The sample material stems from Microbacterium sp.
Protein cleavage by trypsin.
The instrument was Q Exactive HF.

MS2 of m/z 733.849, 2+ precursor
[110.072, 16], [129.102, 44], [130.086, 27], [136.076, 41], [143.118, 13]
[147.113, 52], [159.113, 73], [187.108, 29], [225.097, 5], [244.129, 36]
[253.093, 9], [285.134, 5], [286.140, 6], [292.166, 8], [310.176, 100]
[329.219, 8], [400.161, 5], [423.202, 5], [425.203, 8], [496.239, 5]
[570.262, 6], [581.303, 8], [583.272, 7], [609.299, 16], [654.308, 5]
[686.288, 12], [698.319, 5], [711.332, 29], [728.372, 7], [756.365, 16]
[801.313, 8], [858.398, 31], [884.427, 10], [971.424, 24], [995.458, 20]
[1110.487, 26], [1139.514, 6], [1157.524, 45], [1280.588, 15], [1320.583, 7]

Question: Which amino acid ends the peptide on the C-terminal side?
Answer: Lysine (K).

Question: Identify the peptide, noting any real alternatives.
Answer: SVGIDHFGASADYK (very high)

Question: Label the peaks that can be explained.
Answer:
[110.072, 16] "immonium H", [129.102, 44] "y1-H2O", [130.086, 27] "y1-NH3", [136.076, 41] "immonium Y", [143.118, 13] "unassigned"
[147.113, 52] "y1", [159.113, 73] "a2", [187.108, 29] "b2", [225.097, 5] "int(DH-CO)", [244.129, 36] "b3"
[253.093, 9] "int(DH)", [285.134, 5] "int(HF)", [286.140, 6] "int(GID)", [292.166, 8] "y2-H2O", [310.176, 100] "y2"
[329.219, 8] "unassigned", [400.161, 5] "int(DHF)", [423.202, 5] "int(GIDH)", [425.203, 8] "y3", [496.239, 5] "y4"
[570.262, 6] "b12-H2O++", [581.303, 8] "a6", [583.272, 7] "y5", [609.299, 16] "b6", [654.308, 5] "y6"
[686.288, 12] "unassigned", [698.319, 5] "unassigned", [711.332, 29] "y7", [728.372, 7] "a7", [756.365, 16] "b7"
[801.313, 8] "unassigned", [858.398, 31] "y8", [884.427, 10] "b9", [971.424, 24] "unassigned", [995.458, 20] "y9"
[1110.487, 26] "y10", [1139.514, 6] "b12-H2O", [1157.524, 45] "b12", [1280.588, 15] "y12", [1320.583, 7] "b13"

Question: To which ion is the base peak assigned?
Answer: That's y2 at m/z 310.176, in other words the last 2 residues (YK), charge 1+.